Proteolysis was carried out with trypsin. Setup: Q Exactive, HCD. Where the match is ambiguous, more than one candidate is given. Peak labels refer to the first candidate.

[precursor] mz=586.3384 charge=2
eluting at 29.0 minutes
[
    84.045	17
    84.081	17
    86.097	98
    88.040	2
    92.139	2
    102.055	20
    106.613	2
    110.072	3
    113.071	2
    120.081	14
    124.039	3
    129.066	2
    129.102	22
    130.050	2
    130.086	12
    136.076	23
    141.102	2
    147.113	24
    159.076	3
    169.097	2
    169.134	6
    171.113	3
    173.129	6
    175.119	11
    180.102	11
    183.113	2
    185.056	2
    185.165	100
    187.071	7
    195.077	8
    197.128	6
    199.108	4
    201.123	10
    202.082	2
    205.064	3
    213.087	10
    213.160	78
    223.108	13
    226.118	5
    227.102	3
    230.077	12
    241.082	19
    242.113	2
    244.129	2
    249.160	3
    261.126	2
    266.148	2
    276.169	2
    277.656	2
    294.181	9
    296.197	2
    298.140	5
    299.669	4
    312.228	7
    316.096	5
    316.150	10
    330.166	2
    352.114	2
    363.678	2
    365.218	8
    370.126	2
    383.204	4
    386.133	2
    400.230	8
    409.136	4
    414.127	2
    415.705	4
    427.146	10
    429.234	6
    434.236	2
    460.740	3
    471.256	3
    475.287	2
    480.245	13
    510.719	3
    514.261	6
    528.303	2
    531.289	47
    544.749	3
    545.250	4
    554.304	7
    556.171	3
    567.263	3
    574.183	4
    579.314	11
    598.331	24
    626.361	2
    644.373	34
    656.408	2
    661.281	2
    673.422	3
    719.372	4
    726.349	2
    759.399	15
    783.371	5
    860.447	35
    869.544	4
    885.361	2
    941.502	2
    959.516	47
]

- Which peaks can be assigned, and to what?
  175.119 is y1 +R, 276.169 is y2 +T, 434.236 is y4 +GT, 531.289 is y5 +P, 266.148 is y5(2+), 644.373 is y6 +I, 759.399 is y7 +D, 860.447 is y8 +T, 959.516 is y9 +V, 213.160 is b2 +VI, 312.228 is b3 +V, 528.303 is b5 +TD, 514.261 is y5-NH3, 626.361 is y6-H2O, 941.502 is y9-H2O, 471.256 is y9-H2O(2+), 185.165 is a2, 159.076 is int. GT, 173.129 is int. VT-CO, 183.113 is int. VT-H2O, 201.123 is int. VT, 298.140 is int. VTD-H2O, 316.150 is int. VTD, 330.166 is int. TDI, 429.234 is int. IVTD, 86.097 is immonium L/I, 88.040 is immonium D

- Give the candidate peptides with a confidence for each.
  {"VIVTDIPGTTR": "99%"}

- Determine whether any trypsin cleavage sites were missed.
  No site was missed.

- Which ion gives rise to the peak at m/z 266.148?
  The ion y5(2+) gives the peak at m/z 266.148; it corresponds to the last 5 residues (PGTTR), charge 2+.